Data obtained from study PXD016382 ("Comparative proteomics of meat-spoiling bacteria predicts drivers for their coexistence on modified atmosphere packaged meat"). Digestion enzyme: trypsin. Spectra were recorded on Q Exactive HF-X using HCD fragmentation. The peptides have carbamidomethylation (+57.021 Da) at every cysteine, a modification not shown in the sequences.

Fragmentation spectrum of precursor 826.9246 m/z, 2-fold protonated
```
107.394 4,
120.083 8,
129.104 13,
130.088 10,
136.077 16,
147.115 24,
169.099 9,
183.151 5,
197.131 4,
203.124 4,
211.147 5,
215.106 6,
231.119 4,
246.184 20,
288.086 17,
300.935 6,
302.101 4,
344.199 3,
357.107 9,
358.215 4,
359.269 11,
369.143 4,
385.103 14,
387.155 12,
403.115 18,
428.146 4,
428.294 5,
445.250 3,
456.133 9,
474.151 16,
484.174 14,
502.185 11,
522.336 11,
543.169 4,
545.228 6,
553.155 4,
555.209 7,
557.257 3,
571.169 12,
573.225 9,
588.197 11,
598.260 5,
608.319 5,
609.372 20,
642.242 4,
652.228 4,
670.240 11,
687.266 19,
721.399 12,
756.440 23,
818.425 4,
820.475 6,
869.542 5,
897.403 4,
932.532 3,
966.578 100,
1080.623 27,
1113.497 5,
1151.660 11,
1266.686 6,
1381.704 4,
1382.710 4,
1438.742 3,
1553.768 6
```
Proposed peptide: VN(deam)GDDANPIFSYLVK
Confidence: 99%
Close rivals: none in contention
Chemical formula: C75H113N17O25
Calculated mass: 1651.8094 Da
Matched intensity: 75%
Bonds covered: 12 of 14
Protein: Glutathione peroxidase (RAK27_12795, A0AAW9JW64)
Measured neutral mass: 1651.835 Da
Residues whose order the peaks leave open: G3-D4, P8-I9
Matched peaks:
m/z 120.083: immonium F
m/z 129.104: y1-H2O
m/z 130.088: y1-NH3
m/z 136.077: immonium Y
m/z 147.115: y1
m/z 183.151: internal-PI-CO
m/z 211.147: internal-PI
m/z 215.106: b2
m/z 246.184: y2
m/z 288.086: internal-N(deam)GD
m/z 302.101: internal-DDA
m/z 358.215: internal-PIF
m/z 359.269: y3
m/z 369.143: b4-H2O
m/z 387.155: b4
m/z 403.115: internal-N(deam)GDD
m/z 445.250: internal-PIFS
m/z 484.174: b5-H2O
m/z 502.185: b5
m/z 522.336: y4
m/z 545.228: a6
m/z 555.209: b6-H2O
m/z 573.225: b6
m/z 608.319: internal-PIFSY
m/z 609.372: y5
m/z 670.240: b7-NH3
m/z 687.266: b7
m/z 721.399: internal-PIFSYL
m/z 756.440: y6
m/z 897.403: b9
m/z 966.578: y8
m/z 1080.623: y9
m/z 1113.497: b11-H2O
m/z 1151.660: y10
m/z 1266.686: y11
m/z 1438.742: y13
m/z 1553.768: y14